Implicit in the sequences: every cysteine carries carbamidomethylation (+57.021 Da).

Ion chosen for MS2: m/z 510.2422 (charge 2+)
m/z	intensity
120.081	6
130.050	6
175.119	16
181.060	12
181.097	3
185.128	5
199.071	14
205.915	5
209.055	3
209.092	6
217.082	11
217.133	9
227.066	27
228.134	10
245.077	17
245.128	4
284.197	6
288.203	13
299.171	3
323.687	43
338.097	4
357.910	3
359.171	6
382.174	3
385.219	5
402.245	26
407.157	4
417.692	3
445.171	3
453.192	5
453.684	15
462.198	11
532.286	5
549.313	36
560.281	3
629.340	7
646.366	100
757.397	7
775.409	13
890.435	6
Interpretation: EDEPFNLR 99%
Formula: C44H66N12O16
Calculated mass: 1018.4720 Da
Matched intensity: 76%
Backbone bonds with an ion: 7 of 7
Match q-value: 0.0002
Observed mass: 1018.470 Da
Peak annotations: y1 +R (175.119), y2 +L (288.203), y3 +N (402.245), y4 +F (549.313), y5 +P (646.366), y5^2 (323.687), y6 +E (775.409), y7 +D (890.435), b2 +ED (245.077), y3-17 (385.219), y4-17 (532.286), y5-17 (629.340), y6-18 (757.397), b2-18 (227.066), a2 (217.082), internal PF-28 (217.133), internal NL (228.134), internal PF (245.128), internal PFN (359.171), imm. F (120.081)

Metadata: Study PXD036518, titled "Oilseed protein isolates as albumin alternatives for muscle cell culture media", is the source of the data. Sample conditions: organism: Glycine max; material: soybean protein isolate; extract: alkaline extraction, acid precipitation, soluble at pH 7.2, ultrafiltration 3 kDa. Digestion was done with trypsin. The instrument in this experiment was Orbitrap Exploris 480; ions were fragmented by HCD.